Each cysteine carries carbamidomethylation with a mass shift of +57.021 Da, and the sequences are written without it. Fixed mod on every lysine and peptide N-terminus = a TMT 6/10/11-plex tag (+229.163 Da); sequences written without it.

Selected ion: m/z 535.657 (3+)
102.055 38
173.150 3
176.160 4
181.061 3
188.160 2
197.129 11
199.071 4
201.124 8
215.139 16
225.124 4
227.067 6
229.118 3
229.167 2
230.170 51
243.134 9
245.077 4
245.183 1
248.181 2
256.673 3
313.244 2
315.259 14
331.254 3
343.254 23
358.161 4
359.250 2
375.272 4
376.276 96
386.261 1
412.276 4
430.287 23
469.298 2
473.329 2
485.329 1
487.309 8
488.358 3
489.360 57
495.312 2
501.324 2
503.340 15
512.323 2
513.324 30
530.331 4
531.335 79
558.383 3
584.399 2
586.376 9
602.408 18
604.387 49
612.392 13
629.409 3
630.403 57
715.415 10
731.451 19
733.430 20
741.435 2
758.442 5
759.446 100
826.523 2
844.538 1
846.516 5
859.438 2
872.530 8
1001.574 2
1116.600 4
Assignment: ISTVELEDLK
Probability correct: 99%
PTMs: only the fixed ones
Elemental formula: C66[13C]8H127N13[15N]2O23
Backbone bonds with an ion: 9 of 9
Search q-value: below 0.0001
From protein: Asporin (Aspn, Q99MQ4)
Protein's organism: Mus musculus
Measured neutral mass: 1603.949 Da
Residues the ladder does not order: none
Assigned peaks:
- imm E, 102.055
- int TV, 201.124
- int EL-CO, 215.139
- int EL-H2O, 225.124
- int ED-H2O, 227.067
- int VE, 229.118
- cleaved tag, 230.170
- int EL, 243.134
- int ED, 245.077
- y2²⁺, 245.183
- a1, 315.259
- b1, 343.254
- int LED, 358.161
- y1-NH3, 359.250
- y1, 376.276
- b2-H2O, 412.276
- b2, 430.287
- y2, 489.360
- a3, 503.340
- b3-H2O, 513.324
- b3, 531.335
- y3-H2O, 586.376
- a4, 602.408
- y3, 604.387
- b4-H2O, 612.392
- b4, 630.403
- y4-H2O, 715.415
- a5, 731.451
- y4, 733.430
- b5-H2O, 741.435
- b5, 759.446
- a6, 844.538
- y5, 846.516
- b6, 872.530
- b7, 1001.574
- b8, 1116.600

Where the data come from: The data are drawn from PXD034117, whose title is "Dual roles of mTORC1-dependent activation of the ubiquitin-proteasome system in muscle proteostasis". The biological source of the sample is Mus musculus. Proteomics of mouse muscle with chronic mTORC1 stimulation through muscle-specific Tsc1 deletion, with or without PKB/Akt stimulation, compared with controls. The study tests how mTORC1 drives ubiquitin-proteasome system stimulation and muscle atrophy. Sample details: material: skeletal muscle. Proteolysis: trypsin. Run on Q Exactive HF.